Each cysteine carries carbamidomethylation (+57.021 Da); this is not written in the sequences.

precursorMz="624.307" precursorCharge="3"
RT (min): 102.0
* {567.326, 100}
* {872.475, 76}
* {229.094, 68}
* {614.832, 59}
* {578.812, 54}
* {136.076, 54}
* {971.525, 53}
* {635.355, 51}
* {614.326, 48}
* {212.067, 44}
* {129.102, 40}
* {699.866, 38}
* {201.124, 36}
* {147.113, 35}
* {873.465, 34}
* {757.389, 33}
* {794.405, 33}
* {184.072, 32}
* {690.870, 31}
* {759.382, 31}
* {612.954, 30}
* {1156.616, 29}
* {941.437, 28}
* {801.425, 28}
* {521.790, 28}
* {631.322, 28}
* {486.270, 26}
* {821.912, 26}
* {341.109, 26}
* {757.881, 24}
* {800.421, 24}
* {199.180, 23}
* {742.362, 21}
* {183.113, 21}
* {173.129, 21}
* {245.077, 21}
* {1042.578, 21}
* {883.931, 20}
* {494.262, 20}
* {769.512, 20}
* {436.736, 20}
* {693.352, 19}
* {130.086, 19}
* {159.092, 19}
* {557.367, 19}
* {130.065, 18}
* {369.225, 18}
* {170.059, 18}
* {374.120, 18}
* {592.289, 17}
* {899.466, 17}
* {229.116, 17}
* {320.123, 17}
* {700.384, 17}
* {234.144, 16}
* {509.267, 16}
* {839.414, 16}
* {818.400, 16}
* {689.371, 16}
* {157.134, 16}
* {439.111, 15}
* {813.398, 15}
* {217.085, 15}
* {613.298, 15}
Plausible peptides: {"NNEDELNAVIQHLM[Oxidation]SK": 0.99}
Monoisotopic mass: 1869.8891 Da | Cleavages seen: 13 of 15 | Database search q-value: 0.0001 | Source protein: ATP-dependent RNA helicase MAK5 (MAK5, P38112) | Measured neutral mass: 1869.899 Da | Order not shown by the fragments: L13-M14
Interpreted peaks:
| m/z | ion |
|---|---|
| 129.10 | y1-H2O |
| 130.09 | y1-NH3 |
| 147.11 | y1 |
| 212.07 | b2-NH3 |
| 229.09 | b2 |
| 234.14 | y2 |
| 245.08 | int. ED |
| 341.11 | b3-NH3 |
| 374.12 | int. EDE |
| 436.74 | y7++ |
| 486.27 | y8++ |
| 494.26 | y4 |
| 521.79 | y9++ |
| 567.33 | y5-CH4SO |
| 578.81 | y10++ |
| 631.32 | y5 |
| 635.36 | y11++ |
| 690.87 | y12-H2O++ |
| 699.87 | y12++ |
| 742.36 | y6-NH3 |
| 757.39 | y13++ |
| 759.38 | y6 |
| 813.40 | y14-NH3++ |
| 821.91 | y14++ |
| 872.48 | y7 |
| 971.53 | y8 |
| 1042.58 | y9 |
| 1156.62 | y10 |

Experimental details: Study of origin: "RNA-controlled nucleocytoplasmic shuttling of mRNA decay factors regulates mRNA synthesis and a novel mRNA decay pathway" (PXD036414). Species of origin: Saccharomyces cerevisiae. Sample details: treatment: anti-FLAG pull-down (bait Xrn1-FLAG); extract: SDS-PAGE in-gel tryptic digest. The proteins were cleaved with trypsin. Peptides were fragmented with HCD and the spectra were recorded on Q Exactive.